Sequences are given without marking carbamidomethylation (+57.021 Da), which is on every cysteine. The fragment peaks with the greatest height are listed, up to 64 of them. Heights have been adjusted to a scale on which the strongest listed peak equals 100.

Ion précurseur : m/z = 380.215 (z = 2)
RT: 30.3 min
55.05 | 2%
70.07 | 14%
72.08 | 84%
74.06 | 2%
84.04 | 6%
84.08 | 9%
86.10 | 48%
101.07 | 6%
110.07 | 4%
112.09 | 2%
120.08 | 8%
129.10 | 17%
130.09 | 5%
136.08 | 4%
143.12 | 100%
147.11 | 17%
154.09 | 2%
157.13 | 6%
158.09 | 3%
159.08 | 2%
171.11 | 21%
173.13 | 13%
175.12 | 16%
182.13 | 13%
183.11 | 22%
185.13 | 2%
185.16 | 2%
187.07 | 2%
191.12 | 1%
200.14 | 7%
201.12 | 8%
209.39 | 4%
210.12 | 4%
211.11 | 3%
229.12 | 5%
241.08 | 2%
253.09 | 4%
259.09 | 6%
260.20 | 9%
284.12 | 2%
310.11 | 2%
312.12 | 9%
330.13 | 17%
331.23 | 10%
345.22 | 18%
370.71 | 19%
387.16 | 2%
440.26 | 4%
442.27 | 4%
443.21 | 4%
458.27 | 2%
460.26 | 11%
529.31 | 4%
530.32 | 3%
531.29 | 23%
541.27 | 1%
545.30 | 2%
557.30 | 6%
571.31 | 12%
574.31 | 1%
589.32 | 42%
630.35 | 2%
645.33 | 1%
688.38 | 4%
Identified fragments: {"147.11": "y1", "260.20": "y2", "331.23": "y3", "589.32": "y5", "688.38": "y6", "171.11": "b2", "129.10": "y1-H2O", "130.09": "y1-NH3", "442.27": "y4-H2O", "571.31": "y5-H2O", "143.12": "a2", "157.13": "int. AL-CO", "185.13": "int. AL", "201.12": "int. VE-CO", "211.11": "int. VE-H2O", "229.12": "int. VE", "241.08": "int. EE-H2O", "259.09": "int. EE", "312.12": "int. EEA-H2O", "330.13": "int. EEA", "443.21": "int. EEAL", "72.08": "imm(V)", "84.04": "imm(E-H2O)", "84.08": "imm(K-NH3)", "86.10": "imm(L/I)"}
Rank 1: AVEEALK [0.98]
Calculated mass: 758.4174 Da; Source protein: Electron transfer flavoprotein subunit beta (RAM_08400, A0A9R0U750); Protein positions: 43-49; Observed mass: 758.415 Da; Order not shown by the fragments: none

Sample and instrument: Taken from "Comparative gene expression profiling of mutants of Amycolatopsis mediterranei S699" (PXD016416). Sample: Amycolatopsis mediterranei S699. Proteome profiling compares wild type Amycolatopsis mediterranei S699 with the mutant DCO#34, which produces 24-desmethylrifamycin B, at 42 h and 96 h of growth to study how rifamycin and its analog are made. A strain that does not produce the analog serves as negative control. Experimental condition: material: cells. The protein sample was treated with trypsin for digestion. The peptides were measured on Q Exactive.